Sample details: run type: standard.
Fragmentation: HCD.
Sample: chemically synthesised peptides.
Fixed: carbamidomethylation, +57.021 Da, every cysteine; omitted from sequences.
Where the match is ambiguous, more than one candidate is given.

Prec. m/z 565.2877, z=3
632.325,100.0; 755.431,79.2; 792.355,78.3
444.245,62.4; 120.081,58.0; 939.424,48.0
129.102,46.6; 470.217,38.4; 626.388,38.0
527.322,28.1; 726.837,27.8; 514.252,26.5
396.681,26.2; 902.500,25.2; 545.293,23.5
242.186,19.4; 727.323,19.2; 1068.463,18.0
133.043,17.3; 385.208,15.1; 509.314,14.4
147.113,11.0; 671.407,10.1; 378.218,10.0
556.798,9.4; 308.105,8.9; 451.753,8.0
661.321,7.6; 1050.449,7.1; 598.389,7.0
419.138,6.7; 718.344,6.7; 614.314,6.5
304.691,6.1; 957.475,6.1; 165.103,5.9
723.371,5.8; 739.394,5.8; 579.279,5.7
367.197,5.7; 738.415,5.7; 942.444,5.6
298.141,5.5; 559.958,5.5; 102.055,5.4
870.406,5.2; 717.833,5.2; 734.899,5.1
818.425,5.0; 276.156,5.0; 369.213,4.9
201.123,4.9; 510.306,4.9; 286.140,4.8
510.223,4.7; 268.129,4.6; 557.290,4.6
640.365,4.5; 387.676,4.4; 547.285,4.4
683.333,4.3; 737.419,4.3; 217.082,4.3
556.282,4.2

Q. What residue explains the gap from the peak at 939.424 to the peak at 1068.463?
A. Gap 129.039: glutamate (E), residue mass 129.043.

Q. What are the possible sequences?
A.
1. KIPSTVEFCSTPAEK (0.99)

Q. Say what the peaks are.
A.
632.325  y6
755.431  b7
792.355  y7
444.245  y4
120.081  imm(F)
939.424  y8
129.102  y1-H2O
470.217  y8++
626.388  b6
527.322  b5
726.837  y13++
514.252  PSTVE internal
396.681  y7++
902.500  b8
545.293  y5
242.186  b2
1068.463  y9
133.043  imm(C(cam))
385.208  PSTV internal
509.314  b5-H2O
147.113  y1
378.218  b7++
308.105  FC internal
451.753  b8++
661.321  PSTVEF internal
1050.449  y9-H2O
598.389  a6
614.314  y6-H2O
304.691  b6-H2O++
298.141  PAE internal
102.055  imm(E)
717.833  y13-H2O++
276.156  y2
369.213  b7-H2O++
201.123  TV internal
286.140  PST internal
268.129  PST-H2O internal
387.676  y7-H2O++
737.419  b7-H2O

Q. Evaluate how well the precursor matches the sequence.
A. The theoretical value, m/z 565.2870, yields a relative error of +1.2 ppm.

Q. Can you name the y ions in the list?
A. y1, y2, y4, y5, y6, y7, y8, y9 and y13.